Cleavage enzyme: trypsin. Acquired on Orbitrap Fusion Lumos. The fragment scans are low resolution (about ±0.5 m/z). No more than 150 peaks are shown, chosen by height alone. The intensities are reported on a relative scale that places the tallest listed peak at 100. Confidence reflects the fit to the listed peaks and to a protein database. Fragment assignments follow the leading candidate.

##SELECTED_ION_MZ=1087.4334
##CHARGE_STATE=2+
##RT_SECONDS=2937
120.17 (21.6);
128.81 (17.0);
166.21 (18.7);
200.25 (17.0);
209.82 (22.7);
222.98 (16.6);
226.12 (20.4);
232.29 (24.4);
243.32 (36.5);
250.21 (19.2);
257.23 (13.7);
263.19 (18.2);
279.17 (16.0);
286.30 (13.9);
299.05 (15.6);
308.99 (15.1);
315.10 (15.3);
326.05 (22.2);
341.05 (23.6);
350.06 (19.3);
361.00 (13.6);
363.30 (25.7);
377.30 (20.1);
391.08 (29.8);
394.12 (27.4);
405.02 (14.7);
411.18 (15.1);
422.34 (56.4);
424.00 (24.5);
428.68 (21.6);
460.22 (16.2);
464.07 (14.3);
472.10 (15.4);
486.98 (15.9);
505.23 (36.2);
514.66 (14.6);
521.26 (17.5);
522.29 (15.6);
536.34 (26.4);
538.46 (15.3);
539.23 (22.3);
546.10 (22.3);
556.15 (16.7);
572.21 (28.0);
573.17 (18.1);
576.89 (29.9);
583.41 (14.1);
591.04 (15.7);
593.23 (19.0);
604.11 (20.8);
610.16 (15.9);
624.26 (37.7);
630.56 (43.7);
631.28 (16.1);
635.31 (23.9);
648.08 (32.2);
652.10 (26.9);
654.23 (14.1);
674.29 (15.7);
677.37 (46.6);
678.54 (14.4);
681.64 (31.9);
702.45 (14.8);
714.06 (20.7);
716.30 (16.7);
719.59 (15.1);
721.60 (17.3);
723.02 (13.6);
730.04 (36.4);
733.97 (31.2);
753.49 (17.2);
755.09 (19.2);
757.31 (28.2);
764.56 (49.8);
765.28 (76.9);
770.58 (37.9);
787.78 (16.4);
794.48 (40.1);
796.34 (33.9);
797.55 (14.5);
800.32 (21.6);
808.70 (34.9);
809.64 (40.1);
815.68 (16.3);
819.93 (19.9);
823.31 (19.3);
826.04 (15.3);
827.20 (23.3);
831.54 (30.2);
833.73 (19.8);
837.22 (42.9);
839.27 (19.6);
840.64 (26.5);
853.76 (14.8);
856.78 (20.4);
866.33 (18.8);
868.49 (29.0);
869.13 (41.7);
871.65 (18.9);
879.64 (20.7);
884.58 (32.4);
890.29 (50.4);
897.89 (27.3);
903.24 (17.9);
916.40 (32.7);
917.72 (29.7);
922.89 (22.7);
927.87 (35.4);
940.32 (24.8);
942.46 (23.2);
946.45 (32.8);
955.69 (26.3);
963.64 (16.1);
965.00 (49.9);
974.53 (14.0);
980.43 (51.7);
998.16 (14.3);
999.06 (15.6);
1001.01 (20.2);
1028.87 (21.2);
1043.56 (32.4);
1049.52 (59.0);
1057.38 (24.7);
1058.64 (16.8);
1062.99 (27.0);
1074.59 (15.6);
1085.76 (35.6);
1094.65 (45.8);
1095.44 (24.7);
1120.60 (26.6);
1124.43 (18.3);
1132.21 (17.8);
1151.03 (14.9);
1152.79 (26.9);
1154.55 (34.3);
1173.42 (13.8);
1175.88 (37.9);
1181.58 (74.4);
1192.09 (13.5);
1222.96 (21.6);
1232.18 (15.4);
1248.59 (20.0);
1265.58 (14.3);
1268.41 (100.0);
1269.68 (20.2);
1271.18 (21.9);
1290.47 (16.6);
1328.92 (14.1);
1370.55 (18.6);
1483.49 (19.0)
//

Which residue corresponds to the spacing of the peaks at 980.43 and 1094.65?
Here the gap is 114.22, a match for asparagine (N) with its residue mass of 114.04.

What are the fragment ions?
422.34: y3, 536.34: y4, 765.28: y6, 866.33: y7, 980.43: y8, 1094.65: y9, 1181.58: y10, 1268.41: y11, 1483.49: y13, 263.19: b2, 377.30: b3, 505.23: b4, 674.29: b6-NH3, 1290.47: b12-H2O

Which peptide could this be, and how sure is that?
#1 FDNQADNTSSNNTNDNSC[Carbamidomethyl]R (99%)